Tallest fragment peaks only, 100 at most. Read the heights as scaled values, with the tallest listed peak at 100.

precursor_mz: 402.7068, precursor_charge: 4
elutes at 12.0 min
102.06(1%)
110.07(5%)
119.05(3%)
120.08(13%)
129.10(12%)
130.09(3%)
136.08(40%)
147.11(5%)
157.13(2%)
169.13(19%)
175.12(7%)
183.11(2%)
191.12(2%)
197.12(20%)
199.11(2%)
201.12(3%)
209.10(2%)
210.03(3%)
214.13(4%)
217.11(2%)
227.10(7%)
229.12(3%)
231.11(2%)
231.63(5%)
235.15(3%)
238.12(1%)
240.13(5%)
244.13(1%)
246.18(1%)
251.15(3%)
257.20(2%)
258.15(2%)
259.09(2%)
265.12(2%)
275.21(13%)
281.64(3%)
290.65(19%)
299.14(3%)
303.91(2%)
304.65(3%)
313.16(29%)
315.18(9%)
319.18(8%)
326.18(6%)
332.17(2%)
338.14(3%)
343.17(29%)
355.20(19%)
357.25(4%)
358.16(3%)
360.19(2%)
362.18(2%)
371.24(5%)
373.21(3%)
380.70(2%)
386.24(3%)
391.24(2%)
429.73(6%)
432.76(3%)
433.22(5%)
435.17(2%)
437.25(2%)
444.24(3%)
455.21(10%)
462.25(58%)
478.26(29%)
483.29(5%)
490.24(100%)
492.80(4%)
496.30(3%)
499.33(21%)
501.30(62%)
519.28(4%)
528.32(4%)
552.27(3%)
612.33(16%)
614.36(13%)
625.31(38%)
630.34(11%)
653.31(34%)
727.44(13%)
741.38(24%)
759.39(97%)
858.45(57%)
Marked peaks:
- y1, 147.11
- y2, 275.21
- y4, 501.30
- y4 2+, 251.15
- y5, 630.34
- y6, 759.39
- y7, 858.45
- y7 2+, 429.73
- y8 2+, 478.26
- y8 3+, 319.18
- b2, 214.13
- b3, 343.17
- b4, 490.24
- b5, 653.31
- y1-H2O, 129.10
- y1-NH3, 130.09
- y2-H2O, 257.20
- y3-H2O, 386.24
- y4-H2O, 483.29
- y5-H2O, 612.33
- y6-H2O, 741.38
- a3, 315.18
- a4, 462.25
- a5, 625.31
- internal-EP-CO, 199.11
- internal-VE-CO, 201.12
- internal-EP, 227.10
- internal-VE, 229.12
- internal-EK-H2O, 240.13
- internal-EK, 258.15
- internal-EE, 259.09
- internal-PEK, 355.20
- internal-VEE, 358.16
- internal-YPV, 360.19
- internal-REF, 433.22
- internal-PVEE, 455.21
- E immonium, 102.06
- F immonium, 120.08
- Y immonium, 136.08
Call: GREFYPVEEPEKK (secure)
Mods: none
Molecular formula: C73H110N18O23
Calculated mass: 1606.7991 Da
Share of listed intensity explained: 75%
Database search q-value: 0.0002
Stretches of unproven order: G1-R2, P10-E11

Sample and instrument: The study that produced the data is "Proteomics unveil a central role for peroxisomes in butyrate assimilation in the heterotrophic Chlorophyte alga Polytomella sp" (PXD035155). organism=Polytomella sp. SAG 198.80. Sample details: strain: SAG 198.80; material: cells; medium: HAP medium with acetate (1 gC/L); time: exponential growth phase. Proteolytic enzyme: trypsin. The mass spectrometer used for acquisition was Q Exactive HF.